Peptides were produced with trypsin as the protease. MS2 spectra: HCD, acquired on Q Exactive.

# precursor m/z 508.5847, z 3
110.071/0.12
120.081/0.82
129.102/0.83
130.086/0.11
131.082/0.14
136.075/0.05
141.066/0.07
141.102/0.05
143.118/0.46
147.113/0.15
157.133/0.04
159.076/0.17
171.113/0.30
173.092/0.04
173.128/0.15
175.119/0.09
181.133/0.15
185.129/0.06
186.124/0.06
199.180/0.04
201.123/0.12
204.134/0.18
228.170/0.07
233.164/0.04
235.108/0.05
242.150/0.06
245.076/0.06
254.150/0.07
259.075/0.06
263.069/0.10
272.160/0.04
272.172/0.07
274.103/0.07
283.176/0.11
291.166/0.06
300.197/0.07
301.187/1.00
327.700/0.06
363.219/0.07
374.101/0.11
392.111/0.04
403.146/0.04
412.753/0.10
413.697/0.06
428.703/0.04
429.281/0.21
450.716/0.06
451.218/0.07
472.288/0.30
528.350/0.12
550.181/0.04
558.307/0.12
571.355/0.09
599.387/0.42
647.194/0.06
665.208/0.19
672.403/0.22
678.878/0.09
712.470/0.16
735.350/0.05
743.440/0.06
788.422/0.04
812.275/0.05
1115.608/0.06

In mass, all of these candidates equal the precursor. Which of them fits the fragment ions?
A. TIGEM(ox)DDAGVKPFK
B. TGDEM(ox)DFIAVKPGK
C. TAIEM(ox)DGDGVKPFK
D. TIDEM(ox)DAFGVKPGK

B

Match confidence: high
Ions assigned:
mz,ion
147.113,y1
204.134,y2
301.187,y3
429.281,y4
528.350,y5
599.387,y6
300.197,y6 2+
712.470,y7
159.076,b2
274.103,b3
403.146,b4
550.181,b5
665.208,b6
812.275,b7
129.102,y1-H2O
130.086,y1-NH3
186.124,y2-H2O
283.176,y3-H2O
141.066,b2-H2O
647.194,b6-H2O
131.082,a2
143.118,internal AV-CO
157.133,internal IA-CO
171.113,internal AV
185.129,internal IA
228.170,internal VK
245.076,internal DE
263.069,internal M(ox)D
374.101,internal DEM(ox)-H2O
392.111,internal DEM(ox)
120.081,F immonium